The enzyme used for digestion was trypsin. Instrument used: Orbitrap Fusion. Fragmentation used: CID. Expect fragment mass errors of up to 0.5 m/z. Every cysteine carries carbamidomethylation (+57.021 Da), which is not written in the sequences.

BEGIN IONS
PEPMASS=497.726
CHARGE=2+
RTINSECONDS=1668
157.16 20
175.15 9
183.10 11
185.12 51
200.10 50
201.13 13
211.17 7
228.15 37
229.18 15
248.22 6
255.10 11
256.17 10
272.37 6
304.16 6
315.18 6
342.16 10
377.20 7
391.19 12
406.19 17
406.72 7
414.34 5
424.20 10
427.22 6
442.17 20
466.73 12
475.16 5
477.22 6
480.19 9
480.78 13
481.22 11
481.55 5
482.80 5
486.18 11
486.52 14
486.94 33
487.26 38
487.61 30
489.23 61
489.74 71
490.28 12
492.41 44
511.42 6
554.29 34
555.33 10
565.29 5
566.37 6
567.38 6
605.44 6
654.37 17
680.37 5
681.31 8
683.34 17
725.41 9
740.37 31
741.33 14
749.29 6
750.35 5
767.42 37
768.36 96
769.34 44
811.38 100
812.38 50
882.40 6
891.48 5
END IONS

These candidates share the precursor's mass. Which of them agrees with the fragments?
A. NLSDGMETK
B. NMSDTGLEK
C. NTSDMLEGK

Answer: A
A count of matched b and y ions gives 9 for A, 1 for B and 0 for C.

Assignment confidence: 99%
Matched peaks:
ion	m/z
a(2)	200.10
b(2)-NH3	211.17
b(2)	228.15
y(2)	248.22
b(3)	315.18
y(3)	377.20
b(5)	487.26
y(5)	565.29
y(6)	680.37
y(7)-H2O	749.29
y(7)	767.42